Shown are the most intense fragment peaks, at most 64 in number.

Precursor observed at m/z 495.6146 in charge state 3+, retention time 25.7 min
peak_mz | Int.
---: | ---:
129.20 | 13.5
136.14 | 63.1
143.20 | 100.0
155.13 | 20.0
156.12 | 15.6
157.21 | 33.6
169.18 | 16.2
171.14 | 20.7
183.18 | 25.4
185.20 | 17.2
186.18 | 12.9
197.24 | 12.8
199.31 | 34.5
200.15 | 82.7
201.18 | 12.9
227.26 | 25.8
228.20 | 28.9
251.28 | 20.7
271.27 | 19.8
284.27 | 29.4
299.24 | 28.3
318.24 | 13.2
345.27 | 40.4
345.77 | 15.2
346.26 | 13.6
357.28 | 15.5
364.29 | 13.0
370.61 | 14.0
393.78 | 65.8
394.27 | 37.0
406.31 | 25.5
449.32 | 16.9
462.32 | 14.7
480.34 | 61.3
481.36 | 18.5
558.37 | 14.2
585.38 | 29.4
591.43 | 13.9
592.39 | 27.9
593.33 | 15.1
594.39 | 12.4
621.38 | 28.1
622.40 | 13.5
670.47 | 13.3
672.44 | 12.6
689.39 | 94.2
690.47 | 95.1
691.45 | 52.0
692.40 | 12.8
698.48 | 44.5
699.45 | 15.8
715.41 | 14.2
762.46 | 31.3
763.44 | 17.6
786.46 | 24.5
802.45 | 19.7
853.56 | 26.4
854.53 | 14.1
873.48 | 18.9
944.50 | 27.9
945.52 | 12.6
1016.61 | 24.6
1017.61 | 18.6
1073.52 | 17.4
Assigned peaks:
129.20 → y1-H2O
136.14 → imm. Y
143.20 → a2
171.14 → b2
200.15 → a3
228.20 → b3
271.27 → a4
284.27 → y2
299.24 → b4
345.77 → y6++
462.32 → y4-H2O
480.34 → y4
481.36 → y4 M+1
558.37 → y9++
592.39 → b12-H2O++
672.44 → y6-H2O
690.47 → y6
691.45 → y6 M+1
853.56 → y7
854.53 → y7 M+1
1016.61 → y8
1017.61 → y8 M+1
Top hit: GIGAAVYYPIPVHK
Confidence in the match: near certain
Close rivals: none in contention
Elemental formula: C72H109N17O17 | Monoisotopic mass: 1483.8187 Da | Precursor error: +2.2 ppm | Matched intensity: 44% | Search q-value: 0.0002 | Protein's organism: Nitrosopumilus maritimus | Stretches of unproven order: G1-I2, P9-I10, P11-V12, H13-K14

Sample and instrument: Biological source: Nitrosopumilus maritimus SCM1. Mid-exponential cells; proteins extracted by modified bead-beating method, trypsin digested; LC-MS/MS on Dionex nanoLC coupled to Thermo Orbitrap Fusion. Sample conditions: strain: SCM1; material: whole cells; medium: trace metal clean medium with 1 mM ammonia. Digestion: trypsin. Instrument = Orbitrap Fusion. Fragment masses are of low resolution, good to about 0.5 m/z.